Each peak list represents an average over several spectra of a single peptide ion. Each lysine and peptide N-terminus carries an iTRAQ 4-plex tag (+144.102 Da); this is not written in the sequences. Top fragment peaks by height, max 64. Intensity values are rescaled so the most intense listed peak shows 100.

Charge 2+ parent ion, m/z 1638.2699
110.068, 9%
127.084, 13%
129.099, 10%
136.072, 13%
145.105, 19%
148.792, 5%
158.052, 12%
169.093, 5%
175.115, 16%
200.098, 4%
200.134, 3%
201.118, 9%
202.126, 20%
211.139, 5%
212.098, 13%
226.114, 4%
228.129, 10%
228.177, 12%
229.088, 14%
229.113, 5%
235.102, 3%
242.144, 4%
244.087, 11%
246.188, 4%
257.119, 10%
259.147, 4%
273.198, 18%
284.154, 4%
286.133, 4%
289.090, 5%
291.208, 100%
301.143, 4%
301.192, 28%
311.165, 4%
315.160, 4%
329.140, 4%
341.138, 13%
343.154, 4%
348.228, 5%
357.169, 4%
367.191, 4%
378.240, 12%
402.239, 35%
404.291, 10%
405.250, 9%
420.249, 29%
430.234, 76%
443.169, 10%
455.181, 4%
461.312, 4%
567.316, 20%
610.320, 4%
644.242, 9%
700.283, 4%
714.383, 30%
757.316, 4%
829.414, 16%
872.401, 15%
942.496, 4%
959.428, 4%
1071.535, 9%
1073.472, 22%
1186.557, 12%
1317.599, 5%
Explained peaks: 291.208 y1, 420.249 y2, 567.316 y3, 714.383 y4, 829.414 y5, 942.496 y6, 1071.535 y7, 202.126 b1, 301.192 b2, 430.234 b3, 872.401 b7, 959.428 b8, 1073.472 b9, 1186.557 b10, 1317.599 b11, 610.320 b5-H2O, 273.198 a2, 402.239 a3, 200.134 int(NI-CO), 201.118 int(SI), 228.129 int(NI), 229.088 int(NN), 229.113 int(VE), 315.160 int(SNI), 443.169 int(PTED), 644.242 int(PTEDSN), 145.105 tag ion
Top candidate: GVEPTEDSNIMNSINNVMDEIDFFEK [99%]
Modifications: only the fixed ones | Formula: C135[13C]6H219N33[15N]2O50S2 | Theoretical neutral mass: 3274.5253 Da | Explained intensity: 67% | Cleavages seen: 15 of 25 | Taxon: Plasmodium falciparum | Order not shown by the fragments: P4-D7, N12-D19

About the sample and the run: Biological source: Plasmodium falciparum. The experiment used HCD for fragmentation.